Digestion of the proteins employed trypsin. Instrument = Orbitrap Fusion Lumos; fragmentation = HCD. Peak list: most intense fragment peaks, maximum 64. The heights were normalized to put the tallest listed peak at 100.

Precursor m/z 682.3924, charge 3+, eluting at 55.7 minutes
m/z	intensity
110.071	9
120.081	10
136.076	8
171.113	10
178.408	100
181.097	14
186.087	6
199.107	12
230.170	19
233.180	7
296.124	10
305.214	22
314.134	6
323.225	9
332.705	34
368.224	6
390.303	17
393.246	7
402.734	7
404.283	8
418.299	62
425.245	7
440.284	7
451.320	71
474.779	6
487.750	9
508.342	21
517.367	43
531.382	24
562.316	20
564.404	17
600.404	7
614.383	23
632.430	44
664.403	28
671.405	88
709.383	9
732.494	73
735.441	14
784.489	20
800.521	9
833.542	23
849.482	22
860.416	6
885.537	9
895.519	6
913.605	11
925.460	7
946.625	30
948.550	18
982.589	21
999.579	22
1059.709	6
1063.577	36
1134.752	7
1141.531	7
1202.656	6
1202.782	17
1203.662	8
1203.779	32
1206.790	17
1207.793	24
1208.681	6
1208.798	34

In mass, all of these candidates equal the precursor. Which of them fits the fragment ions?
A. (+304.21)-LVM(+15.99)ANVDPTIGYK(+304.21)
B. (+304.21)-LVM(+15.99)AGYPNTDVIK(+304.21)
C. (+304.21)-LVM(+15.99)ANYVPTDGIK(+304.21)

Answer: A
b and y ions matched to peaks: 13 for A, 7 for B and 8 for C.

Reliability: secure
Assignments:
- y1, 451.320
- y2, 614.383
- y3, 671.405
- y4, 784.489
- y5, 885.537
- y6, 982.589
- b1, 418.299
- b2, 517.367
- b3, 664.403
- b4, 735.441
- b5, 849.482
- b6, 948.550
- b7, 1063.577
- b3-CH4SO, 600.404
- b7-CH4SO, 999.579
- a1, 390.303
- internal-DPT-H2O, 296.124
- internal-DPT, 314.134
- imm Y, 136.076
- intact tag, 305.214